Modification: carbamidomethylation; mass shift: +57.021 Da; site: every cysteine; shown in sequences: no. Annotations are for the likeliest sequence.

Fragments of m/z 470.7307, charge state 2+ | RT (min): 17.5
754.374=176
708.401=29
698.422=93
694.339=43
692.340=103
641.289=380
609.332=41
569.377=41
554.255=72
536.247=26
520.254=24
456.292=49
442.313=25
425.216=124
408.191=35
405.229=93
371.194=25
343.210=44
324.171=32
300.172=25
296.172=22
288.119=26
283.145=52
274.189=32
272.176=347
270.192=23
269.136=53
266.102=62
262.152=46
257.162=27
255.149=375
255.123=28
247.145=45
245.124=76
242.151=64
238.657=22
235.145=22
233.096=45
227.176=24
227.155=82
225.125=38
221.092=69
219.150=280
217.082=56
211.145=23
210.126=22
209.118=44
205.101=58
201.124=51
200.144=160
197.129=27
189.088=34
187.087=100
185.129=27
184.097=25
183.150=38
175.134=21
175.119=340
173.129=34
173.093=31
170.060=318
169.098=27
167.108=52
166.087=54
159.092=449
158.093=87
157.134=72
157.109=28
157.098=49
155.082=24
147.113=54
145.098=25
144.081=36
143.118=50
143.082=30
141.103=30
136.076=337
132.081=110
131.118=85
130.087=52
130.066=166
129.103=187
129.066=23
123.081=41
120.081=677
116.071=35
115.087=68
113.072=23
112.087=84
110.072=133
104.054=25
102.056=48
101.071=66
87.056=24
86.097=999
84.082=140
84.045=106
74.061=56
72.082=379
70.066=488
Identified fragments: 175.119 y1 | 262.152 y2 | 425.216 y3 | 554.255 y4 | 641.289 y5 | 754.374 y6 | 300.172 b2 | 157.109 y1-H2O | 158.093 y1-NH3 | 245.124 y2-NH3 | 408.191 y3-NH3 | 536.247 y4-H2O | 272.176 a2 | 84.045 imm(E-H2O) | 86.097 imm(L/I) | 102.056 imm(E) | 112.087 imm(R-NH3) | 136.076 imm(Y) | 159.092 imm(W)
Interpretation: WLSEYSR
How sure: 0.99
Next best: none
PTMs: none
Monoisotopic mass: 939.4450 Da
Explained intensity: 37%
Backbone bonds with an ion: 6 of 6
Organism: Nitrospira moscoviensis

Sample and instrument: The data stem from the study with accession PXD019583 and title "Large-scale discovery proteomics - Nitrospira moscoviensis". The sample was prepared from Nitrospira moscoviensis. Experimental condition: strain: M-1; genome: NZ_CP011801.1; material: cells; medium: NOB mineral salts medium with nitrite; setting: membrane bioreactor, steady state; extract: membrane protein fraction (DDM solubilised). The digestion used trypsin. Measurements were performed with Q Exactive as the instrument.